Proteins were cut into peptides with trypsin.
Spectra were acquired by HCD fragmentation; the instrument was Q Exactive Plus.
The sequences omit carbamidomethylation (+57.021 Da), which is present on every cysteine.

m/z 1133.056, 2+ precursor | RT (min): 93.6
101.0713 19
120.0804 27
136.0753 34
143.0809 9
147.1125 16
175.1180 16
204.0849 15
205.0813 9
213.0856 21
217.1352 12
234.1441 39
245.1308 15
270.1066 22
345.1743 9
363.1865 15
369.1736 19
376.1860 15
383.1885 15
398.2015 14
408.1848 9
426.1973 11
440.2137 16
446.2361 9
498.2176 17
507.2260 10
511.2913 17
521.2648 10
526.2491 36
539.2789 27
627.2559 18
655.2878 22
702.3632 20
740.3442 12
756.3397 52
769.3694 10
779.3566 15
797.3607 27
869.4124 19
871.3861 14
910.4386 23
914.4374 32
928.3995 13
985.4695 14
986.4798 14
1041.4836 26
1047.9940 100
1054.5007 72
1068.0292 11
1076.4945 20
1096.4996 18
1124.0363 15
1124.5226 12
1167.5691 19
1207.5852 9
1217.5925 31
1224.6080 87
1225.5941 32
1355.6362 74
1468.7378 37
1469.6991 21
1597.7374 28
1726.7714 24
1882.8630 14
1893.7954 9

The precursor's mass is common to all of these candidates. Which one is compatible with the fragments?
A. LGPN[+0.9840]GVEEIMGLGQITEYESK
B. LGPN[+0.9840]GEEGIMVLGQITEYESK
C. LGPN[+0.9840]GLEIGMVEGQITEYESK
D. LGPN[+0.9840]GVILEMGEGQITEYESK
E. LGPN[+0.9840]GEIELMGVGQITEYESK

LGPN[+0.9840]GVEEIMGLGQITEYESK (A). Matched b and y ions by option: 20 for A, 13 for B, 12 for C, 13 for D and 12 for E.

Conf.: 98%
Explained peaks:
mz,ion
101.0713,imm Q
136.0753,imm Y
147.1125,y1
213.0856,PN[+0.9840] internal
217.1352,IM-CO internal
234.1441,y2
245.1308,IM internal
270.1066,GPN[+0.9840] internal
345.1743,y3-H2O
363.1865,y3
369.1736,PN[+0.9840]GV internal
383.1885,b4
440.2137,b5
498.2176,PN[+0.9840]GVE internal
521.2648,b6-H2O
526.2491,y4
539.2789,b6
627.2559,PN[+0.9840]GVEE internal
655.2878,y5
756.3397,y6
769.3694,a8
779.3566,b8-H2O
797.3607,b8
869.4124,y7
910.4386,b9
1041.4836,b10
1047.9940,y19²⁺
1054.5007,y9
1076.4945,y20²⁺
1124.0363,precursor-H2O²⁺
1124.5226,precursor-NH3²⁺
1167.5691,y10
1207.5852,y11-NH3
1224.6080,y11
1355.6362,y12
1468.7378,y13
1597.7374,y14
1882.8630,y17